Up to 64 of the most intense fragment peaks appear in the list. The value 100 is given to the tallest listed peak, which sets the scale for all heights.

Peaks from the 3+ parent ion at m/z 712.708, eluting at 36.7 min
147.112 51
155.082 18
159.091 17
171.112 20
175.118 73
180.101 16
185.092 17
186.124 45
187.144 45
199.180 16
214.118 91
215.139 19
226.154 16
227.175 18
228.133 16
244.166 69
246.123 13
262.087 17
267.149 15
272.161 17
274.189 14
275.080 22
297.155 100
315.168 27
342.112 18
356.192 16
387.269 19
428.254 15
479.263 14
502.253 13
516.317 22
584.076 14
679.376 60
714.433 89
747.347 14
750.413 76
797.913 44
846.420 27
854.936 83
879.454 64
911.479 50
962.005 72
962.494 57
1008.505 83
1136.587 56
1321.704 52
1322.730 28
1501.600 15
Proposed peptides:
  (carb)-GLTLNC(cam)LGKKEEAYELVR - confident
Modified residues: carbamylation on the N-terminus and carbamidomethylation on C6; Matched intensity: 67%; Protein's organism: Homo sapiens; Residues whose order the peaks leave open: G1-L2, C6-L7, G8-K9
Ions assigned: 297.155 [b3-H2O] | 214.118 [b2] | 854.936 [y14^2] | 1008.505 [y8] | 750.413 [y6] | 175.118 [y1] | 962.005 [y16^2] | 879.454 [y7] | 679.376 [y5] | 1136.587 [y9] | 1321.704 [y11] | 911.479 [y15^2] | 187.144 [int. LT-CO] | 186.124 [a2] | 797.913 [y13^2] | 315.168 [b3] | 846.420 [y14-NH3^2] | 516.317 [y4] | 275.080 [int. NC(cam)] | 171.112 [int. LG] | 215.139 [int. LT] | 387.269 [y3] | 228.133 [int. LN] | 428.254 [b4] | 274.189 [y2]

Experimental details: Sample from Homo sapiens. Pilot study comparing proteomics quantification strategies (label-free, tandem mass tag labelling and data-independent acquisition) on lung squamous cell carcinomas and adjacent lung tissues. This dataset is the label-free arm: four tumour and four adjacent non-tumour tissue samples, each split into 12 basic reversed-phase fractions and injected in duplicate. The sample: material: lung tissue; clinical group: lung squamous cell carcinoma tumor; method: label-free LC-MS/MS, Q Exactive, basic reversed-phase fractionation; fraction: bRPLC fraction 09. The digestion used trypsin. Fragmentation by HCD.